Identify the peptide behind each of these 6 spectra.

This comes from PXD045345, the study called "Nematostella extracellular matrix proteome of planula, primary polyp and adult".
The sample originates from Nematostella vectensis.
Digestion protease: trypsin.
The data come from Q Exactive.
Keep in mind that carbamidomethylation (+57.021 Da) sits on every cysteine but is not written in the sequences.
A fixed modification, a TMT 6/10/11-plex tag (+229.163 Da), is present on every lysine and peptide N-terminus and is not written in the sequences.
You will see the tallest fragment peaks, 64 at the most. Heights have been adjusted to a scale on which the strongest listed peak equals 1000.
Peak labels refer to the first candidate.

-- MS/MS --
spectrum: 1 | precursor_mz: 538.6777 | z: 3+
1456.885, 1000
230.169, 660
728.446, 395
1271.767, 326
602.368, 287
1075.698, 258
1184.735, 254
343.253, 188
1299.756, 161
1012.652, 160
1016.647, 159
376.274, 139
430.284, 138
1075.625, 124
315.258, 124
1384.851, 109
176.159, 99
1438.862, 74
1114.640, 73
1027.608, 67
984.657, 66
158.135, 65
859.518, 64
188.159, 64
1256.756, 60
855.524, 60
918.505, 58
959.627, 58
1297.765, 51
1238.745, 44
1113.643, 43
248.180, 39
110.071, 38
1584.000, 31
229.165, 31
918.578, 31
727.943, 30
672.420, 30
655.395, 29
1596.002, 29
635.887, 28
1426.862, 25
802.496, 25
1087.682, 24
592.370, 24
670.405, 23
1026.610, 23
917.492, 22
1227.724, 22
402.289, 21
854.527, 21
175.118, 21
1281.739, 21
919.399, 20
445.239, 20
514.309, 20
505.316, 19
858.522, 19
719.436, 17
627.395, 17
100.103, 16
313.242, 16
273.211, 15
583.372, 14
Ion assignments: {"intact tag": 230.169, "y7+": 1271.767, "y3+": 602.368, "y6+": 1184.735, "b1+": 343.253, "b5+": 1012.652, "y1+": 376.274, "b2+": 430.284, "a1+": 315.258, "a5+": 984.657, "y4+": 959.627, "b7+": 1238.745, "b4+": 655.395, "y5+": 1087.682, "SPQK internal": 670.405, "a2+": 402.289, "y2+": 505.316, "PQK internal": 583.372}
Likeliest peptide: ISPQKPEK
P(correct): 99%
Alternative assignments: none

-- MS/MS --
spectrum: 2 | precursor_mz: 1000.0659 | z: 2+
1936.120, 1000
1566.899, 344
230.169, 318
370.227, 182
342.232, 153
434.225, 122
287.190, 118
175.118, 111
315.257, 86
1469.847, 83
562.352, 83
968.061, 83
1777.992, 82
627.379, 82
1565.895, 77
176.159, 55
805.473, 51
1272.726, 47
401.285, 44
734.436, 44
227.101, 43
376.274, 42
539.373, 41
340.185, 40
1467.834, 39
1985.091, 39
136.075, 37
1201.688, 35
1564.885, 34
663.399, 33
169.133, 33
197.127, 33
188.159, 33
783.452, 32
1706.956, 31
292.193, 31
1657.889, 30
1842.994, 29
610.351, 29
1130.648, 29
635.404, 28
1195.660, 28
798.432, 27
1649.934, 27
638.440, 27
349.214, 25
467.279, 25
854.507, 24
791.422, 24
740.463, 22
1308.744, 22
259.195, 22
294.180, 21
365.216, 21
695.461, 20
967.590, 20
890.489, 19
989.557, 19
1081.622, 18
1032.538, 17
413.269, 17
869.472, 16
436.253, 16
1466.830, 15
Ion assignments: {"intact tag": 230.169, "b2-CH4SO+": 370.227, "b2+": 434.225, "b1+": 287.190, "y1+": 175.118, "precursor-CH4SO++": 968.061, "y5+": 627.379, "y14+": 1565.895, "b7-CH4SO+": 805.473, "y11+": 1272.726, "y3+": 401.285, "b6-CH4SO+": 734.436, "IPE internal": 340.185, "imm(Y)": 136.075, "y10+": 1201.688, "b5-CH4SO+": 663.399, "y14++": 783.452, "y5-NH3+": 610.351, "y9+": 1130.648, "b10-CH4SO+": 1195.660, "b6+": 798.432, "b3-CH4SO+": 467.279, "y7+": 854.507, "y6+": 740.463, "b11-CH4SO+": 1308.744, "a1+": 259.195, "PPV internal": 294.180, "PPVA internal": 365.216, "y8+": 967.590, "b9-CH4SO+": 1081.622, "b8+": 1032.538, "b7+": 869.472, "PPVAA internal": 436.253}
Likeliest peptide: GM[+15.9949]PPVAAYLNIPEIIR
P(correct): 99%
Alternative assignments: none

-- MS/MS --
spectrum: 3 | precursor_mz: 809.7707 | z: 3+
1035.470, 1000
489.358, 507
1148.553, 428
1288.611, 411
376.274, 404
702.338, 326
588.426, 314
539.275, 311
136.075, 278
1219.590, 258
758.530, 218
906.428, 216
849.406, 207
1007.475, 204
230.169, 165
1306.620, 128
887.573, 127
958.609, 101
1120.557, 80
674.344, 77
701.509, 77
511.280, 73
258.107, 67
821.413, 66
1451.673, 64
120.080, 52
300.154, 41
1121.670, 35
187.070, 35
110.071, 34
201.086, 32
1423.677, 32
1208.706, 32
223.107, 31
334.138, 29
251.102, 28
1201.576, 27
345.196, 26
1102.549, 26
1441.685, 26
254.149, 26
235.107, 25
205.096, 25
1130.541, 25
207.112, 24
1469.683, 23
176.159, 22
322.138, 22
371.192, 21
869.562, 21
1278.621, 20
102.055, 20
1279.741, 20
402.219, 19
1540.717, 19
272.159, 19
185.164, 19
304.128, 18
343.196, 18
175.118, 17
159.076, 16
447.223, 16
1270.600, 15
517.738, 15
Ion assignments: {"b7+": 1035.470, "y2+": 489.358, "b8+": 1148.553, "b10-H2O+": 1288.611, "y1+": 376.274, "b4+": 702.338, "y3+": 588.426, "b3+": 539.275, "imm(Y)": 136.075, "b9+": 1219.590, "y5+": 758.530, "b6+": 906.428, "b5+": 849.406, "a7+": 1007.475, "intact tag": 230.169, "b10+": 1306.620, "y6+": 887.573, "y7+": 958.609, "a8+": 1120.557, "a4+": 674.344, "y4+": 701.509, "a3+": 511.280, "AEG internal": 258.107, "a5+": 821.413, "b11-H2O+": 1451.673, "imm(F)": 120.080, "GEL internal": 300.154, "y8+": 1121.670, "GE internal": 187.070, "imm(H)": 110.071, "AE internal": 201.086, "y9+": 1208.706, "SY-CO internal": 223.107, "FGE internal": 334.138, "SY internal": 251.102, "b9-H2O+": 1201.576, "b1+": 345.196, "a11+": 1441.685, "LAS-H2O internal": 254.149, "YA internal": 235.107, "FG internal": 205.096, "b8-H2O+": 1130.541, "YA-CO internal": 207.112, "b11+": 1469.683, "ASY internal": 322.138, "GELA internal": 371.192, "y6-H2O+": 869.562, "a10+": 1278.621, "imm(E)": 102.055, "y10+": 1279.741, "b2+": 402.219, "b12+": 1540.717, "LAS internal": 272.159, "ASY-H2O internal": 304.128, "AS internal": 159.076, "FGEL internal": 447.223}
Likeliest peptide: DGHYFGELASYAEGLVLK
P(correct): 99%
Alternative assignments: none

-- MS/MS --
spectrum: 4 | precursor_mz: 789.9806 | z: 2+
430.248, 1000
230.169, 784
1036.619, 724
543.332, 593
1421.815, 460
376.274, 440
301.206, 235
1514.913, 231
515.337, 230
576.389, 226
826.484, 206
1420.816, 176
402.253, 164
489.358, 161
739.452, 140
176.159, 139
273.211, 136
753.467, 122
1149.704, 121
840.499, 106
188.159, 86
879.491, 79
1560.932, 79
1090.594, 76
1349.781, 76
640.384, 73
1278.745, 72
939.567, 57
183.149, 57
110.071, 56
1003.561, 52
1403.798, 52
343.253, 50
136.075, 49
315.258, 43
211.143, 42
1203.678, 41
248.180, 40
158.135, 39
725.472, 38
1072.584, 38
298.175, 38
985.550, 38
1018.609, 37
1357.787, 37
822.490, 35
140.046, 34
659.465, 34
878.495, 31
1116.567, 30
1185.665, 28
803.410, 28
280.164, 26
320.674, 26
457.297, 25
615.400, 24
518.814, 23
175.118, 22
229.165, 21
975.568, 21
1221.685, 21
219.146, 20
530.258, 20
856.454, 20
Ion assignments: {"b2+": 430.248, "intact tag": 230.169, "y7+": 1036.619, "b3+": 543.332, "y1+": 376.274, "b1+": 301.206, "a3+": 515.337, "y3+": 576.389, "y5+": 826.484, "a2+": 402.253, "y2+": 489.358, "y4+": 739.452, "a1+": 273.211, "b5+": 753.467, "y8+": 1149.704, "b6+": 840.499, "b8+": 1090.594, "b4+": 640.384, "y9+": 1278.745, "y6+": 939.567, "LP-CO internal": 183.149, "b7+": 1003.561, "imm(Y)": 136.075, "LP internal": 211.143, "b9+": 1203.678, "a5+": 725.472, "b8-H2O+": 1072.584, "PLS internal": 298.175, "b7-H2O+": 985.550, "y7-H2O+": 1018.609, "b6-H2O+": 822.490, "b9-H2O+": 1185.665, "PLS-H2O internal": 280.164, "y7++": 518.814, "a7+": 975.568}
Likeliest peptide: AELPLSYSLK
P(correct): 99%
Alternative assignments: none

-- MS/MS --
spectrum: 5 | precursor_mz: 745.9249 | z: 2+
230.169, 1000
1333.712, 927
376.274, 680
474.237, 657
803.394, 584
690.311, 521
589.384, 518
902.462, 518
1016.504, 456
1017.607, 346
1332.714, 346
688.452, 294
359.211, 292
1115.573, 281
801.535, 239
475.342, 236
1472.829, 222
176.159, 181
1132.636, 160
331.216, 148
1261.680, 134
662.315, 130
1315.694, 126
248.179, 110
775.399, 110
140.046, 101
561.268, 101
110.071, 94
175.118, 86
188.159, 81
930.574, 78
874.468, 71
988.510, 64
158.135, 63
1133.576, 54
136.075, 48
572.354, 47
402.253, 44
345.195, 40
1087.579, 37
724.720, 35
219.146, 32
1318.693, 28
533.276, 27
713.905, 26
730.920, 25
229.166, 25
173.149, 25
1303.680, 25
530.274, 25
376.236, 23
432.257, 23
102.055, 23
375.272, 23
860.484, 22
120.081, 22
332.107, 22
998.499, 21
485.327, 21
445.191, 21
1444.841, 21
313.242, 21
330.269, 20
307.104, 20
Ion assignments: {"intact tag": 230.169, "y1+": 376.274, "b2+": 474.237, "b5+": 803.394, "b4+": 690.311, "y3+": 589.384, "b6+": 902.462, "b7+": 1016.504, "y7+": 1017.607, "y4+": 688.452, "b1+": 359.211, "b8+": 1115.573, "y5+": 801.535, "y2+": 475.342, "y8+": 1132.636, "a1+": 331.216, "a4+": 662.315, "a5+": 775.399, "b3+": 561.268, "y6+": 930.574, "a6+": 874.468, "a7+": 988.510, "y3-NH3+": 572.354, "a8+": 1087.579, "a3+": 533.276, "imm(E)": 102.055, "DSE internal": 332.107, "b7-H2O+": 998.499, "DSEL internal": 445.191}
Likeliest peptide: EDSELVNVK
P(correct): 99%
Alternative assignments: none

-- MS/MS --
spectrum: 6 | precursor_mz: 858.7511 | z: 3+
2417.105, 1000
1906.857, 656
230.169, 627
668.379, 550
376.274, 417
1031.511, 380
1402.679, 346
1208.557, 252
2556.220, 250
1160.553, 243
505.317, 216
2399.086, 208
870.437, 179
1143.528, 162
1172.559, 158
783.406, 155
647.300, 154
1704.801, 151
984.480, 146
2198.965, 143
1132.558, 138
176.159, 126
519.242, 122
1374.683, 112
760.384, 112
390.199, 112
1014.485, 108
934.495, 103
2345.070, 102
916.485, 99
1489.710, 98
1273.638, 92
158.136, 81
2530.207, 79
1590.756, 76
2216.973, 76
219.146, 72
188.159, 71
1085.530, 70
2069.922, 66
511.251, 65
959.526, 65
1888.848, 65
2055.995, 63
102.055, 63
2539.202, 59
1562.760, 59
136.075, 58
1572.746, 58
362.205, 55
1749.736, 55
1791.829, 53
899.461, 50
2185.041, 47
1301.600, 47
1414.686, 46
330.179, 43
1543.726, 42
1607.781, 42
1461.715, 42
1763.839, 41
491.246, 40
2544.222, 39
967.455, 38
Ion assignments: {"b14+": 1906.857, "intact tag": 230.169, "y3+": 668.379, "y1+": 376.274, "b6+": 1031.511, "b9+": 1402.679, "b7+": 1160.553, "y2+": 505.317, "y5+": 870.437, "b7-NH3+": 1143.528, "y8+": 1172.559, "y4+": 783.406, "b3+": 647.300, "b12+": 1704.801, "y6+": 984.480, "b16+": 2198.965, "a7+": 1132.558, "b2+": 519.242, "a9+": 1374.683, "b4+": 760.384, "b1+": 390.199, "b6-NH3+": 1014.485, "b5+": 916.485, "b10+": 1489.710, "b8+": 1273.638, "b11+": 1590.756, "y7+": 1085.530, "b15+": 2069.922, "b14-H2O+": 1888.848, "y15+": 2055.995, "imm(E)": 102.055, "a11+": 1562.760, "imm(Y)": 136.075, "b11-H2O+": 1572.746, "a1+": 362.205, "b13+": 1791.829, "b5-NH3+": 899.461, "y16+": 2185.041, "y9+": 1301.600, "y10+": 1414.686, "y11+": 1543.726, "a10+": 1461.715, "a13+": 1763.839, "a2+": 491.246, "y6-NH3+": 967.455}
Likeliest peptide: CEQIRDELESTNSDYEK
P(correct): 99%
Alternative assignments: none